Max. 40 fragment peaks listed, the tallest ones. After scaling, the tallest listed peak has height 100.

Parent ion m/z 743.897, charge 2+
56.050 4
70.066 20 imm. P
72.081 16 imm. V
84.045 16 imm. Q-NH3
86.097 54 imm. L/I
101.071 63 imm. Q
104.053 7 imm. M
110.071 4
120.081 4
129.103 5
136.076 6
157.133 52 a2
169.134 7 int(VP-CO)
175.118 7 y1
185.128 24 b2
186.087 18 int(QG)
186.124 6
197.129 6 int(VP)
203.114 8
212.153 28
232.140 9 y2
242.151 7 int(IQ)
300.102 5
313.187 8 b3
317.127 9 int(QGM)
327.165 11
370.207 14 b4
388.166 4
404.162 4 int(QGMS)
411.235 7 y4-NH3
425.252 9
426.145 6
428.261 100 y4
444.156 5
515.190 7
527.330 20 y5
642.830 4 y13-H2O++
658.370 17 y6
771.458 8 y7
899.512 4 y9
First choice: AIQGMSGALMVPVGR (firm, 99%)
Calculated mass: 1485.7796 Da
Bonds covered: 10 of 14
Protein: MFS family (AraJ) (FTRO_0070360, A0A3F3H0V0)
Residues: 110-124
Organism: Fructobacillus tropaeoli
Neutral mass: 1485.779 Da

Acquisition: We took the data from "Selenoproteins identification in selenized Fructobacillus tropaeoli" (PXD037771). Organism of origin: Fructobacillus tropaeoli. Sample details: strain: CRL 2034; material: cell-free extract; medium: MRSf; time: 24 h growth; extract: size-exclusion chromatography selenium peak fraction, trypsin digest. The enzyme used for digestion was trypsin. Which instrument and fragmentation? Q Exactive HF and HCD.